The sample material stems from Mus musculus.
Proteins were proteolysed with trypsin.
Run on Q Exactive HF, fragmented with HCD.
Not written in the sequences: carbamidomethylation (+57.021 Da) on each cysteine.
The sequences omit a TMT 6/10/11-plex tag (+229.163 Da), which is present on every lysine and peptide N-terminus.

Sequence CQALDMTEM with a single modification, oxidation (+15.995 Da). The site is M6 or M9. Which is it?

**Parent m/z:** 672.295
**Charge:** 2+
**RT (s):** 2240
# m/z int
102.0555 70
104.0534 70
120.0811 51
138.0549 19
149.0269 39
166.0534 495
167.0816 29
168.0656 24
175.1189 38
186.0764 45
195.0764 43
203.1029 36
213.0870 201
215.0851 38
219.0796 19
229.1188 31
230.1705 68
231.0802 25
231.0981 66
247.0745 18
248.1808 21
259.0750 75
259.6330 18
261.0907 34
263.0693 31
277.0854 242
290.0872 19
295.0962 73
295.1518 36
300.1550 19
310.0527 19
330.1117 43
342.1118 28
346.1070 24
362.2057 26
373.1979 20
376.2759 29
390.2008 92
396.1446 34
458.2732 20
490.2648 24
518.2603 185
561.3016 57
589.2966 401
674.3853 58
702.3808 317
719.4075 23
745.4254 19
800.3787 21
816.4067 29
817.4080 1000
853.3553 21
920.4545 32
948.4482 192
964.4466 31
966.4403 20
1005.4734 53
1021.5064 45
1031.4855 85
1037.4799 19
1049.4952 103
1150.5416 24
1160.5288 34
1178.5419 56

Site assignment: M9 (CQALDMTEM(ox)). Looking at y1+ at 166.0534, b6+ at 948.4482 and b7+ at 1049.4952, the match is with M9, not with M6.

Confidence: secure, 99%
Peak assignments:
102.0555 immonium E
104.0534 immonium M
166.0534 y1+
219.0796 internal DM-CO
229.1188 internal LD
230.1705 tag ion
231.0981 y2-CH4SO+
247.0745 internal DM
277.0854 y2-H2O+
295.0962 y2+
300.1550 internal ALD
362.2057 a1+
390.2008 b1+
396.1446 y3+
490.2648 a2+
518.2603 b2+
561.3016 a3+
589.2966 b3+
674.3853 a4+
702.3808 b4+
800.3787 b5-NH3+
817.4080 b5+
920.4545 a6+
948.4482 b6+
1021.5064 a7+
1031.4855 b7-H2O+
1049.4952 b7+
1150.5416 a8+
1160.5288 b8-H2O+
1178.5419 b8+